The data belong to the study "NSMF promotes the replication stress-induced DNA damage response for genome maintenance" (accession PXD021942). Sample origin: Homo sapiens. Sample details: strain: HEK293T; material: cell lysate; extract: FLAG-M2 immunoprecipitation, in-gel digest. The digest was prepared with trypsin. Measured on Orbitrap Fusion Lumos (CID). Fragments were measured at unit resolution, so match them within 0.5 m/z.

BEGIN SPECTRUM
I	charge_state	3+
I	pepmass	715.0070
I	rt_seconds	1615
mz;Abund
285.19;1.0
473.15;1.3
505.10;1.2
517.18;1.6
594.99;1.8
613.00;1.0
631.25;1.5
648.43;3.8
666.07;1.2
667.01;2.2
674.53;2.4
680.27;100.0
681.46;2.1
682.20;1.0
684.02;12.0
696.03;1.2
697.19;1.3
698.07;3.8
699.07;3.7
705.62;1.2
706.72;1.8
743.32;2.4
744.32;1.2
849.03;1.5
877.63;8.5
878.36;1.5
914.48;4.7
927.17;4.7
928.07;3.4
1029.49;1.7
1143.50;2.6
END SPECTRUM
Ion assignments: 648.43 is y12^2+
Best match: SAERTAAC(+57.02)PNSSEVLYTSAK at M+1
ID confidence: moderate
Alternatives: none close
Measured neutral mass: 2141.999 Da (M+1 peak)